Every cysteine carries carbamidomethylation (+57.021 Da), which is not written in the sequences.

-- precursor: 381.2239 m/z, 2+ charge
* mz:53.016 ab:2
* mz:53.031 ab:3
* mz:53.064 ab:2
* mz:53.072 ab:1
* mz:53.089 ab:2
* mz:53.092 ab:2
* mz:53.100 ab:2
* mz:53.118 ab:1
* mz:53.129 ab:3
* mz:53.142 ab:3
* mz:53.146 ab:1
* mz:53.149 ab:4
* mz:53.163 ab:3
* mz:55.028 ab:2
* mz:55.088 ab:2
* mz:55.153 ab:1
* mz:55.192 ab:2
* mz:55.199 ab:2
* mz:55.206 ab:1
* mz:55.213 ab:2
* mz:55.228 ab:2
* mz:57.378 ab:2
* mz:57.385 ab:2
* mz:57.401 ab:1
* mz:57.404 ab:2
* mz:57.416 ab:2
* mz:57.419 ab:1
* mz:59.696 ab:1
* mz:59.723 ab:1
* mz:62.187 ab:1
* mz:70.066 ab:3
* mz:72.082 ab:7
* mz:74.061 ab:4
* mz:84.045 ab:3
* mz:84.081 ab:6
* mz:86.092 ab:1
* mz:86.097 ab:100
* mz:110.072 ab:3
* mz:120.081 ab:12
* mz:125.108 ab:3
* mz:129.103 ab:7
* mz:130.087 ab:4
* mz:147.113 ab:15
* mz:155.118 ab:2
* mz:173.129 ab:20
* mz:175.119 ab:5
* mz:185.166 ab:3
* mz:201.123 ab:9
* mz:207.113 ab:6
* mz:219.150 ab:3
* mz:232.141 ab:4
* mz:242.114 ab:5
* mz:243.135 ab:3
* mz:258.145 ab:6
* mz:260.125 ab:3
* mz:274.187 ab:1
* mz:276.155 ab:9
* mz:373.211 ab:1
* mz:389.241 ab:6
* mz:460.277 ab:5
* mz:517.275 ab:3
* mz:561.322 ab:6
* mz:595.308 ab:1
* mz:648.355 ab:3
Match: LSTAIEK, 99%
Mods: none; Molecular formula: C33H60N8O12; Calculated monoisotopic mass: 760.4331 Da; Precursor mass error: +0.2 ppm; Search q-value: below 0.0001; From protein: Cullin-associated NEDD8-dissociated protein 1 (Cand1, Q9VKY2); Protein's organism: Drosophila melanogaster; Neutral mass: 760.433 Da
Assigned peaks:
* mz:53.016 ab:2 ?
* mz:53.031 ab:3 ?
* mz:53.064 ab:2 ?
* mz:53.072 ab:1 ?
* mz:53.089 ab:2 ?
* mz:53.092 ab:2 ?
* mz:53.100 ab:2 ?
* mz:53.118 ab:1 ?
* mz:53.129 ab:3 ?
* mz:53.142 ab:3 ?
* mz:53.146 ab:1 ?
* mz:53.149 ab:4 ?
* mz:53.163 ab:3 ?
* mz:55.028 ab:2 ?
* mz:55.088 ab:2 ?
* mz:55.153 ab:1 ?
* mz:55.192 ab:2 ?
* mz:55.199 ab:2 ?
* mz:55.206 ab:1 ?
* mz:55.213 ab:2 ?
* mz:55.228 ab:2 ?
* mz:57.378 ab:2 ?
* mz:57.385 ab:2 ?
* mz:57.401 ab:1 ?
* mz:57.404 ab:2 ?
* mz:57.416 ab:2 ?
* mz:57.419 ab:1 ?
* mz:59.696 ab:1 ?
* mz:59.723 ab:1 ?
* mz:62.187 ab:1 ?
* mz:70.066 ab:3 ?
* mz:72.082 ab:7 ?
* mz:74.061 ab:4 Imm-T
* mz:84.045 ab:3 Imm-E-H2O
* mz:84.081 ab:6 Imm-K-NH3
* mz:86.092 ab:1 ?
* mz:86.097 ab:100 Imm-L/I
* mz:110.072 ab:3 ?
* mz:120.081 ab:12 ?
* mz:125.108 ab:3 ?
* mz:129.103 ab:7 y1-H2O
* mz:130.087 ab:4 y1-NH3
* mz:147.113 ab:15 y1
* mz:155.118 ab:2 ?
* mz:173.129 ab:20 a2
* mz:175.119 ab:5 ?
* mz:185.166 ab:3 ?
* mz:201.123 ab:9 b2
* mz:207.113 ab:6 ?
* mz:219.150 ab:3 ?
* mz:232.141 ab:4 ?
* mz:242.114 ab:5 internal STA-H2O
* mz:243.135 ab:3 internal IE
* mz:258.145 ab:6 y2-H2O
* mz:260.125 ab:3 internal STA
* mz:274.187 ab:1 ?
* mz:276.155 ab:9 y2
* mz:373.211 ab:1 b4
* mz:389.241 ab:6 y3
* mz:460.277 ab:5 y4
* mz:517.275 ab:3 ?
* mz:561.322 ab:6 y5
* mz:595.308 ab:1 ?
* mz:648.355 ab:3 y6

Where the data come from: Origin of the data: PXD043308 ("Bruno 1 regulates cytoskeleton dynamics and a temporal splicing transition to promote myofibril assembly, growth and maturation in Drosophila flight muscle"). Source organism: Drosophila melanogaster. Sample conditions: material: flight muscle. Enzymatic digestion was performed using trypsin. Instrument = Q Exactive HF; fragmentation = HCD.